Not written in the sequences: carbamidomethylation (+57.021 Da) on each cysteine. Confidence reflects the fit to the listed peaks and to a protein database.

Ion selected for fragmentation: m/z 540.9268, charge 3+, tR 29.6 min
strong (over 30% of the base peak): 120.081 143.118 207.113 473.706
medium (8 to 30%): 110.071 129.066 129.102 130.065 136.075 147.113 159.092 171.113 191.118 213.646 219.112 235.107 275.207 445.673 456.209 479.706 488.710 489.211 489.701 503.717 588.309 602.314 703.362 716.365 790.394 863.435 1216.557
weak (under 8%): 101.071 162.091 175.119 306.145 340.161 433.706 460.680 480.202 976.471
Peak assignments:
imm H: 110.07
imm F: 120.08
y1-H2O: 129.10
int AV-CO: 143.12
y1: 147.11
imm W: 159.09
int AV: 171.11
int FA-CO: 191.12
a2: 207.11
int FA: 219.11
b2: 235.11
y2: 275.21
b3: 306.15
int PDDK: 456.21
y5: 602.31
y6: 703.36
y7: 790.39
y10: 1216.56
Assignment: SFAVAHW[Dioxidation]STPDDKK
Match probability: 0.40

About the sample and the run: Species sampled: Xenopus laevis. Proteins were cut into peptides with trypsin. The fragmentation method was HCD, and the measurements were made on Q Exactive HF-X.